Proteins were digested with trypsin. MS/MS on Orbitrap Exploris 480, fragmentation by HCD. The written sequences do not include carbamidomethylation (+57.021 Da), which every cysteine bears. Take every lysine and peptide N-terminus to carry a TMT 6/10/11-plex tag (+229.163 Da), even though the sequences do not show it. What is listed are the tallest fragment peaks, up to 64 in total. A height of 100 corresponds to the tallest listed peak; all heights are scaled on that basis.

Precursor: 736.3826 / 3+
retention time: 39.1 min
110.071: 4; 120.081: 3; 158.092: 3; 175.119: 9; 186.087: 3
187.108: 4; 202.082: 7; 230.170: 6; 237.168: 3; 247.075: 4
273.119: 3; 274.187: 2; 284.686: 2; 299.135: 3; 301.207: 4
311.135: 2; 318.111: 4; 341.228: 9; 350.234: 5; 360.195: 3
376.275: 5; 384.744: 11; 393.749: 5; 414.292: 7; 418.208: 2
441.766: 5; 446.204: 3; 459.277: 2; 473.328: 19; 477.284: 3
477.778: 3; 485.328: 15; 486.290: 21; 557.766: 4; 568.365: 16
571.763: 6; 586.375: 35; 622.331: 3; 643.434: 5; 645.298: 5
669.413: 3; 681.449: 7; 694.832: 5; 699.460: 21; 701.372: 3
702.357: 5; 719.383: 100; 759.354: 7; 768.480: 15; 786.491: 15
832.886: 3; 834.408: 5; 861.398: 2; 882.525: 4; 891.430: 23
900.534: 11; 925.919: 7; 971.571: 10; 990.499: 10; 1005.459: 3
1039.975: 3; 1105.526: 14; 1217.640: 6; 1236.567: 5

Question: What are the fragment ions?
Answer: 175.119 [y1]; 274.187 [y2]; 622.331 [y5]; 719.383 [y6]; 360.195 [y6(2+)]; 834.408 [y7]; 891.430 [y8]; 990.499 [y9]; 1105.526 [y10]; 1236.567 [y11]; 301.207 [b1]; 414.292 [b2]; 485.328 [b3]; 586.375 [b4]; 699.460 [b5]; 786.491 [b6]; 900.534 [b7]; 971.571 [b8]; 1217.640 [b10]; 158.092 [y1-NH3]; 701.372 [y6-H2O]; 702.357 [y6-NH3]; 645.298 [y12-H2O(2+)]; 568.365 [b4-H2O]; 681.449 [b5-H2O]; 768.480 [b6-H2O]; 882.525 [b7-H2O]; 186.087 [int(NA)]; 202.082 [int(SN)]; 247.075 [int(MD)]; 273.119 [int(SNA)]; 299.135 [int(PSN)]; 318.111 [int(AMD)]; 446.204 [int(PSNF)]; 120.081 [imm(F)]; 230.170 [cleaved tag]

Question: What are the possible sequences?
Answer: AIATLSNAMDVGDPSNFVR (prob. 99%)

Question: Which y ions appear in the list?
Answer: y1, y2, y5, y6, y7, y8, y9, y10 and y11.

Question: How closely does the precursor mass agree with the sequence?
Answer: With a calculated m/z of 736.3824, the error comes to +0.2 ppm.

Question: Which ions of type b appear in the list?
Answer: b1, b2, b3, b4, b5, b6, b7, b8 and b10.

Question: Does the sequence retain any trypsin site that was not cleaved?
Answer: No site was missed.